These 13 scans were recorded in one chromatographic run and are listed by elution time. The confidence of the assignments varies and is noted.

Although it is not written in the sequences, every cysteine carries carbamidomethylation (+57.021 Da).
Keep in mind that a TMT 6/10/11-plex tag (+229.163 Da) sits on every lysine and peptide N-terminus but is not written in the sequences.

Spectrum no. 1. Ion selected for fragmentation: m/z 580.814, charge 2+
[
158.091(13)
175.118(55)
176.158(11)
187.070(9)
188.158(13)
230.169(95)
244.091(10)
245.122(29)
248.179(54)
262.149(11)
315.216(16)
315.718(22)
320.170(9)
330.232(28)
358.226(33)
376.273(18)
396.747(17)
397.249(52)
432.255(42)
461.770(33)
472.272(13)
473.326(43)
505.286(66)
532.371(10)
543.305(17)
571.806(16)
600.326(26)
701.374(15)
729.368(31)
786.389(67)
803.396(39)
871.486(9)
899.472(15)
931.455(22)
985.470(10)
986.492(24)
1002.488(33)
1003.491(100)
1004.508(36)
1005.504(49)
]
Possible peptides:
1. QGGAGEGLSR (very strong)
Matched intensity: 46%
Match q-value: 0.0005
Protein's organism: Mus musculus
Peak assignments:
y1-NH3: 158.091
y1: 175.118
whole tag: 230.169
int GEG: 244.091
y2-NH3: 245.122
y2: 262.149
a1: 330.232
b1: 358.226
y4: 432.255
b3: 472.272
b4: 543.305
p-H2O^2: 571.806
b5: 600.326
a6: 701.374
b6: 729.368
b7: 786.389
y9: 803.396
b8: 899.472

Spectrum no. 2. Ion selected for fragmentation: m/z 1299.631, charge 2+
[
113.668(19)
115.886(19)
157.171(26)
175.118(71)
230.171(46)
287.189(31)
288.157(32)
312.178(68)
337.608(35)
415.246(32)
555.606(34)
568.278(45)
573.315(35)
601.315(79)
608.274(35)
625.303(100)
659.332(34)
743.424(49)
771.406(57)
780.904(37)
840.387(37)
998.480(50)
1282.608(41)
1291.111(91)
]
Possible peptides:
1. GQGEGLTQQQNTQSASQPSEHR via the M+1 peak (strong)
Matched intensity: 63%
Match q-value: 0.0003
Protein's organism: Mus musculus
Peak assignments:
y1: 175.118
whole tag: 230.171
b1: 287.189
y2: 312.178
b2: 415.246
a4: 573.315
b4: 601.315
y5-NH3: 608.274
y5: 625.303
a6: 743.424
b6: 771.406
y7: 840.387
y9: 998.480

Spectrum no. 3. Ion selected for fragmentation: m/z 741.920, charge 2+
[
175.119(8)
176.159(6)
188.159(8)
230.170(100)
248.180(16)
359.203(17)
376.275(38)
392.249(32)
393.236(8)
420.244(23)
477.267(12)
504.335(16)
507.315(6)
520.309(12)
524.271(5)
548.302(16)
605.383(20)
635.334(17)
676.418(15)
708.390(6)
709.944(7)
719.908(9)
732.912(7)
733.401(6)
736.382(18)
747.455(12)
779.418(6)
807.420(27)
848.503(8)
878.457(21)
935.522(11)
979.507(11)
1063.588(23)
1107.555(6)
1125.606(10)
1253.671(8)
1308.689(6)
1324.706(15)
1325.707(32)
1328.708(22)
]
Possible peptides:
1. W[Trp->Kynurenin]GASTAATQK (strong)
Matched intensity: 69%
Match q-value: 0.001
Protein's organism: Mus musculus
Peak assignments:
whole tag: 230.170
y1: 376.275
a1: 392.249
b1: 420.244
b2: 477.267
y2: 504.335
a3: 520.309
b3: 548.302
y3: 605.383
b4: 635.334
y4: 676.418
a5: 708.390
p-H2O^2: 732.912
p-NH3^2: 733.401
b5: 736.382
y5: 747.455
b6: 807.420
y6: 848.503
b7: 878.457
b8: 979.507
y9: 1063.588
b9: 1107.555

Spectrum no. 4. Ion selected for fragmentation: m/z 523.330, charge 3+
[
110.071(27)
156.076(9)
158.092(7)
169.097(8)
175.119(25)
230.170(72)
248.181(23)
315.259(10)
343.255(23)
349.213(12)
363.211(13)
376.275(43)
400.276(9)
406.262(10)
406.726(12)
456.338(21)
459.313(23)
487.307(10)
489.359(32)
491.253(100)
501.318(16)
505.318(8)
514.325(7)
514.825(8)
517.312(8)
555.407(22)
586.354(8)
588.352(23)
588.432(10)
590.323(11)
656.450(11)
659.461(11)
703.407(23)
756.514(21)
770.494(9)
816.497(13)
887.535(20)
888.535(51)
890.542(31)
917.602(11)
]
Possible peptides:
1. SLGTHSPAVLK (strong)
Matched intensity: 38%
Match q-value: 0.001
Protein's organism: Mus musculus
Peak assignments:
immonium H: 110.071
whole tag: 230.170
b5^2: 363.211
y1: 376.275
b6^2: 406.726
a3: 459.313
b3: 487.307
y2: 489.359
p-H2O^3: 517.312
b4: 588.352
y3: 588.432
y4: 659.461
y5: 756.514

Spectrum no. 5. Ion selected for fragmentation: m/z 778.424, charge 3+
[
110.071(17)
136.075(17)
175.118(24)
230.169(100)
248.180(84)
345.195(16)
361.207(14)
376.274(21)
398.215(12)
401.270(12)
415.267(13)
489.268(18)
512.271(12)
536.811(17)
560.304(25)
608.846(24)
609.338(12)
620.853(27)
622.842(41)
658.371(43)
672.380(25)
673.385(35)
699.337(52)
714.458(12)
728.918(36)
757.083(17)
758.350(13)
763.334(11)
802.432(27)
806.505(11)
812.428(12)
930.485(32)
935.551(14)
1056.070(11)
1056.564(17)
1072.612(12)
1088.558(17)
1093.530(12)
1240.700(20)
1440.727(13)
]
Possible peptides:
1. NQKPASCVLLPASGM[Oxidation]ER via the M+1 peak (moderate)
Peak assignments:
y1: 175.118
whole tag: 230.169
b3^2: 415.267
b7^2: 622.842
b8^2: 672.380
y7-CH4SO: 699.337
b9^2: 728.918
y7: 763.334
y8-CH4SO: 812.428

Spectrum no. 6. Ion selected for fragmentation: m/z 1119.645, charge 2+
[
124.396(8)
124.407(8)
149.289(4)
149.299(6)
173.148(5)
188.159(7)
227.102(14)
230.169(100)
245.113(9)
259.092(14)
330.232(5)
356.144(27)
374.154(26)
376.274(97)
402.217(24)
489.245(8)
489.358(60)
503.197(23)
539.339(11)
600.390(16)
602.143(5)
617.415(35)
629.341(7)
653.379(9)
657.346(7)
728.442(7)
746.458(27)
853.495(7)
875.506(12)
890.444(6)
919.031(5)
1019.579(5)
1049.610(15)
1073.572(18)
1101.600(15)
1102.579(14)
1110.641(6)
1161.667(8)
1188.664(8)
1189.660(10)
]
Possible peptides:
1. GDSPASSKPVSINYK via the M+1 peak (very strong)
Matched intensity: 45%
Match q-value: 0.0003
Protein's organism: Mus musculus
Peak assignments:
whole tag: 230.169
y1: 376.274
b2: 402.217
b3: 489.245
y2: 539.339
a5: 629.341
y3: 653.379
b5: 657.346
y5: 853.495
y7: 1049.610
p-NH3^2: 1110.641
b8: 1188.664
b8 isotope: 1189.660

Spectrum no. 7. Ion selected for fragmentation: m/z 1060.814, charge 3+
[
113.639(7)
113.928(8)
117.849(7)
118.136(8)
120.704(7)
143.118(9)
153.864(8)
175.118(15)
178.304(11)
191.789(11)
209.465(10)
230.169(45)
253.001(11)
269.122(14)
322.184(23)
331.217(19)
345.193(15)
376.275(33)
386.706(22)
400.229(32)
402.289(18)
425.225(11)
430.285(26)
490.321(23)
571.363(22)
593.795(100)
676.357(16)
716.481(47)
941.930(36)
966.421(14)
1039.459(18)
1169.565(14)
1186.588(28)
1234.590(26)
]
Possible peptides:
1. TVMDGGLESDGPNM[Oxidation]TEN[Deamidated]GLEDESRPQR (moderate)
Peak assignments:
y1: 175.118
whole tag: 230.169
int GPN: 269.122
y5^2: 322.184
b1: 331.217
y6^2: 386.706
y3: 400.229
a2: 402.289
b2: 430.285
y10^2: 593.795
b4: 676.357
y10-NH3: 1169.565
y10: 1186.588
b10: 1234.590

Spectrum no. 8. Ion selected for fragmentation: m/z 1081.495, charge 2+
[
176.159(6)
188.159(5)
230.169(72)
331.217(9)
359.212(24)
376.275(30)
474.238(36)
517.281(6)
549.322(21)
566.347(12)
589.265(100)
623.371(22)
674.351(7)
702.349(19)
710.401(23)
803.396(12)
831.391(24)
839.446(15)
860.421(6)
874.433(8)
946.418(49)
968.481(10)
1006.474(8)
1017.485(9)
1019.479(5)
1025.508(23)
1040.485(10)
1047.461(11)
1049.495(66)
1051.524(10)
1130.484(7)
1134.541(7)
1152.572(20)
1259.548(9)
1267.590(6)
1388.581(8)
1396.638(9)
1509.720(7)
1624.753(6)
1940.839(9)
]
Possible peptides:
1. EDDIEDTM[Oxidation]EESGW[Trp->Kynurenin]K (strong)
Matched intensity: 85%
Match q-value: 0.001
Peak assignments:
whole tag: 230.169
a1: 331.217
b1: 359.212
y1: 376.275
b2: 474.238
y2-NH3: 549.322
y2: 566.347
b3: 589.265
y3: 623.371
a4: 674.351
b4: 702.349
y4: 710.401
a5: 803.396
b5: 831.391
y5: 839.446
b6: 946.418
y6: 968.481
b7: 1047.461
p-CH4SO^2: 1049.495
y7-CH4SO: 1051.524
y8-CH4SO: 1152.572
b9-CH4SO: 1259.548
y9-CH4SO: 1267.590
b10-CH4SO: 1388.581
y10-CH4SO: 1396.638
y11-CH4SO: 1509.720
y12-CH4SO: 1624.753

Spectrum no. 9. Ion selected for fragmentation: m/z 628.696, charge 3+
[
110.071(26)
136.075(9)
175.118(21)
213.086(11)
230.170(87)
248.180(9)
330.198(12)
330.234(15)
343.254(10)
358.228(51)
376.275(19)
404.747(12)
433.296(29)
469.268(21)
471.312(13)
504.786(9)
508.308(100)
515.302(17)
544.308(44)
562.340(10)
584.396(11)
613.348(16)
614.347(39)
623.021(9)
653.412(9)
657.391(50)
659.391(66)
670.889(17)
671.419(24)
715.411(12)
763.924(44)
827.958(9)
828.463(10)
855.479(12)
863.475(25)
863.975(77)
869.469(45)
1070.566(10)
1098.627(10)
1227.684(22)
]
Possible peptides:
1. QWLPDVTRPEGK (very strong)
Matched intensity: 66%
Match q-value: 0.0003
Protein's organism: Homo sapiens
Peak assignments:
int PD: 213.086
whole tag: 230.170
y4^2: 330.198
a1: 330.234
b1: 358.228
y1: 376.275
y2: 433.296
y7^2: 508.308
b2: 544.308
y3: 562.340
b8^2: 613.348
y9^2: 614.347
p-NH3^3: 623.021
b3: 657.391
y4: 659.391
y10^2: 670.889
y11^2: 763.924
b5: 869.469
y9: 1227.684

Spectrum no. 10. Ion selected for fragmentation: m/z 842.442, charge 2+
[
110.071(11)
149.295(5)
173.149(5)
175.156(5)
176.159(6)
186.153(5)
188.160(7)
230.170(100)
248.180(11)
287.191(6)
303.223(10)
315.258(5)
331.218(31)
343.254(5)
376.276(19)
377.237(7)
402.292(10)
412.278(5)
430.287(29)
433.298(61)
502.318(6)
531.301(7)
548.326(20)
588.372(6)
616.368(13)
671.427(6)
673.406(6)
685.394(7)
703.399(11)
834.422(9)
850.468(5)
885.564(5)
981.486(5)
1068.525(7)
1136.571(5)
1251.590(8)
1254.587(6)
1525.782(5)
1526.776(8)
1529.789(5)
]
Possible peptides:
1. TVWSFGGGDN[Deamidated]GK (very strong)
Matched intensity: 75%
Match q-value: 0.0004
Peak assignments:
whole tag: 230.170
a1: 303.223
b1: 331.218
y1: 376.276
a2: 402.292
b2-H2O: 412.278
b2: 430.287
y2: 433.298
y3-NH3: 531.301
y3: 548.326
a3: 588.372
b3: 616.368
b4-H2O: 685.394
b4: 703.399
y7: 834.422
b5: 850.468
y8: 981.486
y9: 1068.525
b10: 1251.590
y10: 1254.587

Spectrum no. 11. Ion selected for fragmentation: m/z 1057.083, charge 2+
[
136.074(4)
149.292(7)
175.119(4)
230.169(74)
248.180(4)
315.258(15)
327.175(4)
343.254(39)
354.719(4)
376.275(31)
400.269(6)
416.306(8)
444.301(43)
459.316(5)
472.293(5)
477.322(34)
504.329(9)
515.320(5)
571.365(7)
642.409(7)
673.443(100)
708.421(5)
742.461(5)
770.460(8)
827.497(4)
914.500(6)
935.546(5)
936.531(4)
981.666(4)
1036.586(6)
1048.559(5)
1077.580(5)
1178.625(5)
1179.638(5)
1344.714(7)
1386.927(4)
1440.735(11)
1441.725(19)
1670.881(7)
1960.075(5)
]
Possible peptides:
1. LTPTQGSYTFDPVTK (very strong)
Matched intensity: 77%
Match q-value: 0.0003
Peak assignments:
immonium Y: 136.074
whole tag: 230.169
a1: 315.258
b1: 343.254
y1: 376.275
a2: 416.306
b2: 444.301
y2-H2O: 459.316
y2: 477.322
b4: 642.409
y4: 673.443
a5: 742.461
b5: 770.460
y6: 935.546
y7: 1036.586
p-NH3^2: 1048.559
b8: 1077.580
b9: 1178.625
b9 isotope: 1179.638
b11: 1440.735

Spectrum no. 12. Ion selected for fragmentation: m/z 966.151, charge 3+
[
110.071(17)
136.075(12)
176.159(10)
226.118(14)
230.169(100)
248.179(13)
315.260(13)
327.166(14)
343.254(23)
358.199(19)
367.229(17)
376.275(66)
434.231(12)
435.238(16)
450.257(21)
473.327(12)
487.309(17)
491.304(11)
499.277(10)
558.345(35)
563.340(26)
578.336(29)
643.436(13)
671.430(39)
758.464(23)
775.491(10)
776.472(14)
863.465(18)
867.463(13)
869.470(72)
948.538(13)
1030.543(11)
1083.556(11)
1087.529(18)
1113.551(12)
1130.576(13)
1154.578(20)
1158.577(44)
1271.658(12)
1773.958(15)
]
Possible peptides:
1. GYIW[Trp->Kynurenin]NYGAIPQTWEDPGHSDK (strong)
Matched intensity: 59%
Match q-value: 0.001
Protein's organism: Mus musculus
Peak assignments:
immonium H: 110.071
immonium Y: 136.075
int PQ: 226.118
whole tag: 230.169
int PQT: 327.166
y4^2: 358.199
y1: 376.275
y6^2: 435.238
b2: 450.257
y2: 491.304
b3: 563.340
y3: 578.336
b5: 867.463
y6: 869.470
b7: 1087.529
y8: 1113.551
b8: 1158.577
b9: 1271.658

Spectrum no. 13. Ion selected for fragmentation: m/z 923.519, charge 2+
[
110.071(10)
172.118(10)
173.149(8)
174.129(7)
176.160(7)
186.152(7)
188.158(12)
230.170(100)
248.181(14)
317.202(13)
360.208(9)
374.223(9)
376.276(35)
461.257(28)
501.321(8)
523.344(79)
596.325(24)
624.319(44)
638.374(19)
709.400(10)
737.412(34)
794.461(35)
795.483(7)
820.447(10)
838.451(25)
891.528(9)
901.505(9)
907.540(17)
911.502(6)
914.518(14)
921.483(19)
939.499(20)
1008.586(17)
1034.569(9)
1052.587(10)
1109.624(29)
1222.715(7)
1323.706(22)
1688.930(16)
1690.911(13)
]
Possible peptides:
1. SGSYITTIGVDFK (very strong)
Matched intensity: 76%
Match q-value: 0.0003
Protein's organism: Homo sapiens
Peak assignments:
whole tag: 230.170
b1: 317.202
b2: 374.223
y1: 376.276
b3: 461.257
y2: 523.344
a4: 596.325
b4: 624.319
y3: 638.374
b5: 737.412
y5: 794.461
b6-H2O: 820.447
b6: 838.451
y6: 907.540
a7: 911.502
p-H2O^2: 914.518
b7-H2O: 921.483
b7: 939.499
y7: 1008.586
b8-H2O: 1034.569
b8: 1052.587
y9: 1222.715
b11: 1323.706

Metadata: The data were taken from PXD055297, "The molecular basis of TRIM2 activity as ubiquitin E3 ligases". Species in the dataset: Homo sapiens and Mus musculus. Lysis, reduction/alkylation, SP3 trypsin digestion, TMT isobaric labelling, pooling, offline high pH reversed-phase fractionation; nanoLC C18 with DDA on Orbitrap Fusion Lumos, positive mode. Sample conditions: method: TMT isobaric labelling, high pH reversed-phase fractionation, nanoLC-MS/MS DDA; fraction: fraction 3. Protease for the digest: trypsin. Frag. method: HCD.